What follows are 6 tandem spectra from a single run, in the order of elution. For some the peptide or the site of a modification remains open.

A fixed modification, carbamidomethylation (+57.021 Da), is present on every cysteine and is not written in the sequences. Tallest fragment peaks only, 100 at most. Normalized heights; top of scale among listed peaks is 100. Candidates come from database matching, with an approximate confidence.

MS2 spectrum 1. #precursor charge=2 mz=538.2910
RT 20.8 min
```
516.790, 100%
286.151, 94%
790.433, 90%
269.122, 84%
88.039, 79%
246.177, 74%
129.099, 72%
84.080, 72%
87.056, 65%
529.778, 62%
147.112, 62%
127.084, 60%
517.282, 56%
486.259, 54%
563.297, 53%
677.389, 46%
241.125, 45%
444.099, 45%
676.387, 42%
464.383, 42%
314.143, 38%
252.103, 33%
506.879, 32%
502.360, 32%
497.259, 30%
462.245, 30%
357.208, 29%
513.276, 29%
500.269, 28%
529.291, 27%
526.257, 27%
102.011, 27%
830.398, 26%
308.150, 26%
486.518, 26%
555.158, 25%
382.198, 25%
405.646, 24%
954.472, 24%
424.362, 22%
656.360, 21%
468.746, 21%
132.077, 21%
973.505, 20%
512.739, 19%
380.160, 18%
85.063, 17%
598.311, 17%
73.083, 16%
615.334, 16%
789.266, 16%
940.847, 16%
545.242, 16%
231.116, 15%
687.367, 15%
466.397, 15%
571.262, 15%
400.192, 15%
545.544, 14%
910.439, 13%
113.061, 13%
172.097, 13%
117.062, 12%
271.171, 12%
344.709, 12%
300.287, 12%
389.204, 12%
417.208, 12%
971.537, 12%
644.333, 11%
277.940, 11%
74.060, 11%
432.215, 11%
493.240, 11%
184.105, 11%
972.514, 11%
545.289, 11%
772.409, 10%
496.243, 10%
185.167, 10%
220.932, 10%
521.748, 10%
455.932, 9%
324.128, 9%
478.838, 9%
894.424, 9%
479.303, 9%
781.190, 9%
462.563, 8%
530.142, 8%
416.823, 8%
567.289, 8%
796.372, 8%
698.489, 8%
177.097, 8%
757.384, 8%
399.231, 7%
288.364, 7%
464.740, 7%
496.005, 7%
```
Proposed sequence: NK(+43.01)NITTDVK
How sure: 65%
Other possibilities: (+43.01)-NKNITTDVK (prob. 25%)
Annotation (best match): T immonium = 74.060 | K-NH3 immonium = 84.080 | a(1) = 87.056 | D immonium = 88.039 | y(1) = 147.112 | y(2) = 246.177 | b(2)-NH3 = 269.122 | b(2) = 286.151 | int(K(+43.01)NI) = 399.231 | b(3) = 400.192 | b(4)-NH3 = 496.243 | b(4) = 513.276 | prec-H2O++ = 529.291 | prec-NH3++ = 529.778 | y(5)-H2O = 545.289 | y(5) = 563.297 | y(6) = 676.387 | y(7)-H2O = 772.409 | y(7) = 790.433 | b(7) = 830.398

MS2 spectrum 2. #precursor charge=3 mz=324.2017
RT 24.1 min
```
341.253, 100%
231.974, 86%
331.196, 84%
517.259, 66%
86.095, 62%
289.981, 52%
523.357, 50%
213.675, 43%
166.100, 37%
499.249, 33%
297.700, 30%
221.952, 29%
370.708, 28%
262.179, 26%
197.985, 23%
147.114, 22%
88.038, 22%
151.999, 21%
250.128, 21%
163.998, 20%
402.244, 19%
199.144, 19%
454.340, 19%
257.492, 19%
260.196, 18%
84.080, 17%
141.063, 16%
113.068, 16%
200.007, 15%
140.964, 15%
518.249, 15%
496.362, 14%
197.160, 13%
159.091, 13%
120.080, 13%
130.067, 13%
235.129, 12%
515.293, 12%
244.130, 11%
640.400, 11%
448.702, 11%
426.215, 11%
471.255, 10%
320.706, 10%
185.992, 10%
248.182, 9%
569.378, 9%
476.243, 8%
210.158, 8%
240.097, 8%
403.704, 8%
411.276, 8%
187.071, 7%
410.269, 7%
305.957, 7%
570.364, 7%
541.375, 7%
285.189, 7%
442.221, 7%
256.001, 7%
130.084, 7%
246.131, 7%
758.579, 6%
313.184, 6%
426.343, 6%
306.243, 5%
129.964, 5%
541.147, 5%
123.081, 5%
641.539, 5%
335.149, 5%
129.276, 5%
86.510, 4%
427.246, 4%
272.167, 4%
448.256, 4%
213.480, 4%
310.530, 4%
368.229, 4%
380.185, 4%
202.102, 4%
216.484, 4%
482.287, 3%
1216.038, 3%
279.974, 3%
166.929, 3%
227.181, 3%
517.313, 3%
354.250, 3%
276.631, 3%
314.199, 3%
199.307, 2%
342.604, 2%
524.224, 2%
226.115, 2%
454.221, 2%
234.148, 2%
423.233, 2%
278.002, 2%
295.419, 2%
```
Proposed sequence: KVIIS(+27.99)APSK
How sure: 65%
Annotation: K-NH3 immonium = 84.080 | L/I immonium = 86.095 | y(1)-NH3 = 130.084 | y(1) = 147.114 | y(3)++ = 166.100 | b(2)-H2O = 210.158 | y(2) = 234.148 | y(5)-H2O++ = 250.128 | b(5)++ = 285.189 | y(3)-H2O = 313.184 | b(6)++ = 320.706 | y(3) = 331.196 | b(3) = 341.253 | a(4) = 426.343 | b(4) = 454.340 | y(5)-H2O = 499.249 | y(5) = 517.259 | b(6) = 640.400

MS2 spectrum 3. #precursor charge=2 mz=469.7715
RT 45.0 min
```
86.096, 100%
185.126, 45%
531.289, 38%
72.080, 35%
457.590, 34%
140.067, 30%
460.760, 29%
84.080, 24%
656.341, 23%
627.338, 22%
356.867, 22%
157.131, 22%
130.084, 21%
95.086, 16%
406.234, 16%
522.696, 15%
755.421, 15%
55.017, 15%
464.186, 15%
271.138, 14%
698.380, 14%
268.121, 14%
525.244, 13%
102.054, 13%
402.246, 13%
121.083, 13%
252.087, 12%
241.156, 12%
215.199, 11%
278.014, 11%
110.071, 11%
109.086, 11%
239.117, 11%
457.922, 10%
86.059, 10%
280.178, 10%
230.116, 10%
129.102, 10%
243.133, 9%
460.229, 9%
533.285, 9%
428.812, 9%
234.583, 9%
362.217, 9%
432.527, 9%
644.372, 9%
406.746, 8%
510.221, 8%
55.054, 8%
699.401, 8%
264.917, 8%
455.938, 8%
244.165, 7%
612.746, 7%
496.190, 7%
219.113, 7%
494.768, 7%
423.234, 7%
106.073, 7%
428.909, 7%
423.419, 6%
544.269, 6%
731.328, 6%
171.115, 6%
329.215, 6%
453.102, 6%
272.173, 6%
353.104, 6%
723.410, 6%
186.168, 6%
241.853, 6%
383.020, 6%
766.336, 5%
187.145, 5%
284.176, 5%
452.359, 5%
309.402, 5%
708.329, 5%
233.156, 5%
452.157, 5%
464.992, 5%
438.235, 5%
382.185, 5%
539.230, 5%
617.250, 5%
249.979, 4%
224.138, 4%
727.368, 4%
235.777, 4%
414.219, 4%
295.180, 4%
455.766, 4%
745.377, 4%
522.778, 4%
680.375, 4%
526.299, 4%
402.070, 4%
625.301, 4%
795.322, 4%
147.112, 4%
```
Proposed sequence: (+27.99)-VLATLHEK
How sure: 45%
Annotation: V immonium = 72.080 | K-NH3 immonium = 84.080 | L/I immonium = 86.096 | E immonium = 102.054 | H immonium = 110.071 | y(1)-H2O = 129.102 | y(1)-NH3 = 130.084 | y(1) = 147.112 | b(2) = 241.156 | y(7)++ = 406.234 | int(ATLH) = 423.234 | prec-H2O++ = 460.760 | y(4) = 526.299 | y(5) = 627.338 | y(6)-H2O = 680.375 | y(6) = 698.380

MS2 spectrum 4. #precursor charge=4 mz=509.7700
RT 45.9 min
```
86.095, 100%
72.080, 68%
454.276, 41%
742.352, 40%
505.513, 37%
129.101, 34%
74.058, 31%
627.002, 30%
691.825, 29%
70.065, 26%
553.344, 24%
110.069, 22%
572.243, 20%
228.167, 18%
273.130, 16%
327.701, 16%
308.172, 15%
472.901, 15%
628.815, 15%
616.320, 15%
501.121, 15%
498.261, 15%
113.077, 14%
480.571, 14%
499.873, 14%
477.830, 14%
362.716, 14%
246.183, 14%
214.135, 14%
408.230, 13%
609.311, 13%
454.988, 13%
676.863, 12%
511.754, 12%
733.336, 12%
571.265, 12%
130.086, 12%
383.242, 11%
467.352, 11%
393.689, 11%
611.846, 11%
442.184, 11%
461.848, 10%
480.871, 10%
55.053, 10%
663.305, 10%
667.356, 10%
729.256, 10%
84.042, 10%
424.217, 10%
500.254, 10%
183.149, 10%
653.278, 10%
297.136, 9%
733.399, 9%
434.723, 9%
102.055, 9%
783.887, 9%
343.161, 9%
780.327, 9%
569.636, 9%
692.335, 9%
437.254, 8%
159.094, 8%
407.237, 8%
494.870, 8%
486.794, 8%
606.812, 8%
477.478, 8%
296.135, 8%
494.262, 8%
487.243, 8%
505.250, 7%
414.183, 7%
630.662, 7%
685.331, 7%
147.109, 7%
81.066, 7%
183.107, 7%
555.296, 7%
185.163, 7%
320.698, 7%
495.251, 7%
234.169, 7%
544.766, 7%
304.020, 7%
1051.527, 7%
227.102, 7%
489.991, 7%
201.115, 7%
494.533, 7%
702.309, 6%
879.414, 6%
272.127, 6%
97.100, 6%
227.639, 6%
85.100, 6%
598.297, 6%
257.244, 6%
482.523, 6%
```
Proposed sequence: GTHFEIEVKPEDTVAHVK
How sure: 75%
Annotation: P immonium = 70.065 | V immonium = 72.080 | L/I immonium = 86.095 | E immonium = 102.055 | H immonium = 110.069 | y(1)-H2O = 129.101 | y(1)-NH3 = 130.086 | int(PE) = 227.102 | y(4)++ = 227.639 | y(2) = 246.183 | b(3) = 296.135 | int(VAH) = 308.172 | y(6)++ = 327.701 | y(3) = 383.242 | int(VAHV) = 407.237 | y(11)+++ = 408.230 | y(4)-NH3 = 437.254 | y(4) = 454.276 | y(9)++ = 498.261 | prec-NH3++++ = 505.513 | y(5) = 553.344 | b(5) = 572.243 | y(11)++ = 611.846 | b(17)+++ = 630.662 | y(12)-H2O++ = 667.356 | b(6) = 685.331 | b(12)++ = 691.825 | b(13)++ = 742.352

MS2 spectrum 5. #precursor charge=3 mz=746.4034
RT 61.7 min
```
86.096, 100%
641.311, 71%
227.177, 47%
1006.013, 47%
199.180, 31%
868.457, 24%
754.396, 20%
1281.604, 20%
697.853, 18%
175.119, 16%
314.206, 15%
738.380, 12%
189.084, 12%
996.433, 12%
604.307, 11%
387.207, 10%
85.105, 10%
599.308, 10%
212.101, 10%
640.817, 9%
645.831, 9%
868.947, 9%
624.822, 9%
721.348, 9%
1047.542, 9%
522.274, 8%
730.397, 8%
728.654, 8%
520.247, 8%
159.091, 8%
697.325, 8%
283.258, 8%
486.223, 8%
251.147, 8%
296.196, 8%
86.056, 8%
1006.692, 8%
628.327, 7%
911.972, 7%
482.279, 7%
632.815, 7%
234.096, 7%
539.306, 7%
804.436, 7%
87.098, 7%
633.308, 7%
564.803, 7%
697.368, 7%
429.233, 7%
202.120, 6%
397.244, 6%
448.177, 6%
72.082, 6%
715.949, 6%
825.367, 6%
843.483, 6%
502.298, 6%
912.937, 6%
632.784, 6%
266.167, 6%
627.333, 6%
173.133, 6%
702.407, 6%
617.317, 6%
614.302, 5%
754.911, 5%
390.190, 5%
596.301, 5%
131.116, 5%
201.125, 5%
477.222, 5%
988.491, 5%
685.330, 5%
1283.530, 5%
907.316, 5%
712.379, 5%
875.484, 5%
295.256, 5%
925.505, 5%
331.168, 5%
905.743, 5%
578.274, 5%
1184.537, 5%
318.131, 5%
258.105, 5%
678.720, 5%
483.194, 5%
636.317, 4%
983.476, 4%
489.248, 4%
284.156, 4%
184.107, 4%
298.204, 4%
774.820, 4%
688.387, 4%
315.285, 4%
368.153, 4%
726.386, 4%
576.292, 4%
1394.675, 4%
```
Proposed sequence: LISTSEVILPNSEN(+0.98)TVGGHLR
How sure: 70%
Other possibilities: LISTSEVILPN(+0.98)SENTVGGHLR (prob. 15%)
Annotation (best match): V immonium = 72.082 | L/I immonium = 86.096 | L/I immonium 13C = 87.098 | y(1) = 175.119 | int(PN-CO) = 184.107 | a(2) = 199.180 | int(PN) = 212.101 | b(2) = 227.177 | b(3)-H2O = 296.196 | b(3) = 314.206 | int(TSE) = 318.131 | b(4)-H2O = 397.244 | int(SEVI) = 429.233 | y(4) = 482.279 | y(5)-NH3 = 522.274 | y(5) = 539.306 | y(12)++ = 641.311 | y(13)++ = 697.853 | a(7) = 702.407 | b(7)-H2O = 712.379 | b(7) = 730.397 | y(14)++ = 754.396 | b(8) = 843.483 | y(16)++ = 868.457 | y(17)++ = 911.972 | y(9) = 983.476 | y(19)++ = 1006.013 | y(12) = 1281.604 | y(13) = 1394.675

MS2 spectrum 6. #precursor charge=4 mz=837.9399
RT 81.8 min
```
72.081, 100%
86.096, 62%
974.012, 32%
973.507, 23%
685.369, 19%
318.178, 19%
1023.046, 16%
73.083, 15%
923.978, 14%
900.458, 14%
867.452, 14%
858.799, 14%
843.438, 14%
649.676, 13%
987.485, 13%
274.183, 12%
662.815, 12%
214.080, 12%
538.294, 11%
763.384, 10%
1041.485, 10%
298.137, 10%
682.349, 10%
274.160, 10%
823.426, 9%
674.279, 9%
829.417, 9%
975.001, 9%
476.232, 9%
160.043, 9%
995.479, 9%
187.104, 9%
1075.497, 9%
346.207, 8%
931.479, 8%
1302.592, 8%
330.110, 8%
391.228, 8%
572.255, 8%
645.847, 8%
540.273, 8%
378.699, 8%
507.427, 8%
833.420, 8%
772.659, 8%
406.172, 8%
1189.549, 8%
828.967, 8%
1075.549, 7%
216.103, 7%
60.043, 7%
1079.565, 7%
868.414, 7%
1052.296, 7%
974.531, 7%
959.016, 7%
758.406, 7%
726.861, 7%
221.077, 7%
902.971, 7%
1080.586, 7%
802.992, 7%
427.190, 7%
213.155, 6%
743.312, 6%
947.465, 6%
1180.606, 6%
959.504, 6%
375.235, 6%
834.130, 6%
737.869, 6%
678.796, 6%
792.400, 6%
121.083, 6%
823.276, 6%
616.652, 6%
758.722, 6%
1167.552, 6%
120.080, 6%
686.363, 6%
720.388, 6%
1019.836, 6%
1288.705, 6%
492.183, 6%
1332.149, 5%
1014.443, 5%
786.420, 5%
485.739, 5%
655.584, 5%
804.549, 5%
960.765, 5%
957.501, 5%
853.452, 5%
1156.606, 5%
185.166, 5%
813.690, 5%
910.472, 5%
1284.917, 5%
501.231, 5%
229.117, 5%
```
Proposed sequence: LKIN(+0.98)PHSVMLRPGSSDLVVLDSSGSAFYTVR at M+2
How sure: 90%
Calculated mass: 3345.7391 Da | Residues the ladder does not order: L1-D16, V30-R31
Annotation: V immonium = 72.081 | V immonium 13C = 73.083 | L/I immonium = 86.096 | F immonium = 120.080 | y(2) = 274.183 | y(3) = 375.235 | y(6)++ = 378.699 | y(9)-NH3++ = 485.739 | y(4) = 538.294 | y(5) = 685.369 | b(21)+++ = 758.406 | y(7) = 843.438 | b(16)++ = 867.452 | y(8) = 900.458 | b(17)++ = 923.978 | y(9) = 987.485 | b(19)++ = 1023.046 | y(11) = 1189.549

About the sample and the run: The sample was sourced from Morus alba. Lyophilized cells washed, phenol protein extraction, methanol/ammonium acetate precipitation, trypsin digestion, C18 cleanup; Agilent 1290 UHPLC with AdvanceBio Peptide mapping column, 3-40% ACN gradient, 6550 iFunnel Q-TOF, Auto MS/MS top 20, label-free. Sample details: material: suspension culture cells; extract: total protein, phenol extraction, tryptic digest. Protein cleavage by trypsin. Run on 6550 iFunnel Q-TOF LC/MS, fragmented with CID.